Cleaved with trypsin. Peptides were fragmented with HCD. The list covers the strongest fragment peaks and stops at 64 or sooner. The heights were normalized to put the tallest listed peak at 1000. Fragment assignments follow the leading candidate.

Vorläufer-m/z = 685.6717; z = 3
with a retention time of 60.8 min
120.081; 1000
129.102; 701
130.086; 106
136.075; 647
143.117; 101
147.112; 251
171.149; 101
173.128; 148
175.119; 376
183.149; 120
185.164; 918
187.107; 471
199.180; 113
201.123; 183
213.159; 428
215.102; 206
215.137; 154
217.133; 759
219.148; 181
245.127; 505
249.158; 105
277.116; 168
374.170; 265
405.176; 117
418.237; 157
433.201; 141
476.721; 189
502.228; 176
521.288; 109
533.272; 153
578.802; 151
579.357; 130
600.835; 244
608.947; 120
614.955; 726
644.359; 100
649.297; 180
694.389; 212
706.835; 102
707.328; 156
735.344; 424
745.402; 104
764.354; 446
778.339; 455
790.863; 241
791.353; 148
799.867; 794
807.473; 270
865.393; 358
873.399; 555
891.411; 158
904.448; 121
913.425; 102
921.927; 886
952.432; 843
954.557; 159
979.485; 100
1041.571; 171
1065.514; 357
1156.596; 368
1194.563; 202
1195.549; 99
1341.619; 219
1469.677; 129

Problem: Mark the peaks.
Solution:
y1 175.119
y3 418.237
y4 533.272
y6 707.328
y7 764.354
y8 865.393
y8 2+ 433.201
y9 952.432
y9 2+ 476.721
y10 1065.514
y11 1194.563
y12 1341.619
y13 2+ 706.835
y14 1469.677
y14 2+ 735.344
y15 2+ 799.867
y16 2+ 873.399
y17 2+ 921.927
y17 3+ 614.955
b2 213.159
y7-NH3 2+ 374.170
y15-H2O 2+ 790.863
y15-NH3 2+ 791.353
y17-NH3 2+ 913.425
a2 185.164
internal IS-CO 173.128
internal IS 201.123
internal PF-CO 217.133
internal PF 245.127
internal FE 277.116
internal FEGA 405.176
internal PFEGA 502.228
internal PFEGAF 649.297
immonium F 120.081

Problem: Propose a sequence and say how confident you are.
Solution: IVPFEGAFEISTGSSDKDR
Match probability: 0.99